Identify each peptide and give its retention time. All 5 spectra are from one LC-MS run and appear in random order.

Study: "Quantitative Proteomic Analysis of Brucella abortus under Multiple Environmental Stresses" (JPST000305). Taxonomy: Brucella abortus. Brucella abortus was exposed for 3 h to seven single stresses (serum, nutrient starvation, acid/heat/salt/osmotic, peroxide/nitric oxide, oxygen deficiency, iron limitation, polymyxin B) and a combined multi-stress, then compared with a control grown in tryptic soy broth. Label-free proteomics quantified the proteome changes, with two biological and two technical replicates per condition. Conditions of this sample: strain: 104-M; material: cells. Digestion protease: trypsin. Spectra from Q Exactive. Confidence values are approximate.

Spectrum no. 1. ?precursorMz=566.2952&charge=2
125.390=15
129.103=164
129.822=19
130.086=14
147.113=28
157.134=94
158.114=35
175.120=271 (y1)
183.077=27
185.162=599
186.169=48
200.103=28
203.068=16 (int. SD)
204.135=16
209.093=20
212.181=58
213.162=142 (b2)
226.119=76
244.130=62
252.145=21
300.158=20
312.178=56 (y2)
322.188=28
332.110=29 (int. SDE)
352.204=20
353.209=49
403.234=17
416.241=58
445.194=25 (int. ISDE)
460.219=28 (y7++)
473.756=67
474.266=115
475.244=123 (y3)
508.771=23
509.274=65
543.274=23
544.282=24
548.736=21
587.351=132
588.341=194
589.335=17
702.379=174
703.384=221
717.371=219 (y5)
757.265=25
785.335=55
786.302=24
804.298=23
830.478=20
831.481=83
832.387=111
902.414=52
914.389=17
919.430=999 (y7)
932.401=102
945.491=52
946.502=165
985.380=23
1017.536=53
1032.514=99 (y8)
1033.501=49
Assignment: VISDEIYHR (99%)
Likely co-fragmented peptide: LADKDLALDR (2+), giving b3 300.16, y3 403.23, y4 474.27, y5 587.35, y6 702.38, y7 830.48
Recorded at 29.9 min

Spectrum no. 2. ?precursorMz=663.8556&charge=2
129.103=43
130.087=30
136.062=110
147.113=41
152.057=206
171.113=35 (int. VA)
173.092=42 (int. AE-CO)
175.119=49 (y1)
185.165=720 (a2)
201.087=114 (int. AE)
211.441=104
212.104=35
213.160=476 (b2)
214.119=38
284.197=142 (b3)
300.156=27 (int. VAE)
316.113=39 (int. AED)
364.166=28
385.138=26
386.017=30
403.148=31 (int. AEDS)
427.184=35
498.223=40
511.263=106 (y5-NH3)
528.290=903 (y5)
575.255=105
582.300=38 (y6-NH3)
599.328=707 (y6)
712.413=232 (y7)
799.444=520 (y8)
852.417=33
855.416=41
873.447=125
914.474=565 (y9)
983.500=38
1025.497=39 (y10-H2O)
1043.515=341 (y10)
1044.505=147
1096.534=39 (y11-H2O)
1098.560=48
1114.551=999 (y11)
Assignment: LVAEDSLAPANAR (99%)
Recorded at 35.1 min

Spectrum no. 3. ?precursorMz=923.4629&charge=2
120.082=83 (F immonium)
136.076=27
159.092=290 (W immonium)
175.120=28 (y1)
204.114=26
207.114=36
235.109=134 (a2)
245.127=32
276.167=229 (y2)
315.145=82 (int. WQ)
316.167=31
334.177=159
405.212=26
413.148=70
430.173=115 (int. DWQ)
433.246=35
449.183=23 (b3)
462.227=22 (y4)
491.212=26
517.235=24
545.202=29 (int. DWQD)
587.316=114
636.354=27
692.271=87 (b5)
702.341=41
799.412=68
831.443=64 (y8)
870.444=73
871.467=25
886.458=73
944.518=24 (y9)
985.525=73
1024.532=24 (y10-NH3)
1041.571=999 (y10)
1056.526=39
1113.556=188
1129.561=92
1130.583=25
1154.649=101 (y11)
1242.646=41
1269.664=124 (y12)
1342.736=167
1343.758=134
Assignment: FDWQDIPLAQAVADTR (99%)
Recorded at 74.6 min

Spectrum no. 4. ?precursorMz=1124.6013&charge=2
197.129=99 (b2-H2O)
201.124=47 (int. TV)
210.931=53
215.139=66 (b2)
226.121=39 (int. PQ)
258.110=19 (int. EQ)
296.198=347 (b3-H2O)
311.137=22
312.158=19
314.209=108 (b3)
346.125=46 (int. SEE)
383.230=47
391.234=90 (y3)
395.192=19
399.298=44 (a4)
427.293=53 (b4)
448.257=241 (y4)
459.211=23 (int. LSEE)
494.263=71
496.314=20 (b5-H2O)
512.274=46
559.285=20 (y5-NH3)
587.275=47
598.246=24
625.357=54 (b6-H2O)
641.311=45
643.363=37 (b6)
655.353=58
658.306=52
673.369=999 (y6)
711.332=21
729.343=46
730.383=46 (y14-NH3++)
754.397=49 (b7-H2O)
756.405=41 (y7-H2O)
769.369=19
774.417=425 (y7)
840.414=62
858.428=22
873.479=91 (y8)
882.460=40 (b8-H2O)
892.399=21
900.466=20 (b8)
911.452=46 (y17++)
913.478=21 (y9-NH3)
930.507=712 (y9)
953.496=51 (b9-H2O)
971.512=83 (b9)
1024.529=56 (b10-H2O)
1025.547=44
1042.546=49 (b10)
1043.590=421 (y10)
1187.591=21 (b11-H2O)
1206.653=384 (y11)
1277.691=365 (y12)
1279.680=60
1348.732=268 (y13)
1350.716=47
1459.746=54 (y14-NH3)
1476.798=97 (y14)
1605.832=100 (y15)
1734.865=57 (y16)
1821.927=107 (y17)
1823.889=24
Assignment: LTVLSEEQAAYIGVTPQGPFK (99%)
Recorded at 64.3 min

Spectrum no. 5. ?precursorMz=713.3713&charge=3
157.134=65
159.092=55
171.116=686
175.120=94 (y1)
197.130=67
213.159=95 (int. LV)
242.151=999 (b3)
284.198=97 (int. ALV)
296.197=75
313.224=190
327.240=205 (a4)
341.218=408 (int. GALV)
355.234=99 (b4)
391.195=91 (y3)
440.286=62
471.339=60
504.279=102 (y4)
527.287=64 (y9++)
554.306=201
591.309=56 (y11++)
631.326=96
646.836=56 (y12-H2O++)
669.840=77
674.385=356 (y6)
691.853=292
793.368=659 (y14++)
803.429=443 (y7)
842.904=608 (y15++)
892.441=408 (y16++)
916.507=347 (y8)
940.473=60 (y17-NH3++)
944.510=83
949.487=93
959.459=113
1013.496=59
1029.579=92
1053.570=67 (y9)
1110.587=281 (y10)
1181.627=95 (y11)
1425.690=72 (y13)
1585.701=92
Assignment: IGALVVC(+57.02)DEAGHIEGILSER (99%)
Recorded at 64.7 min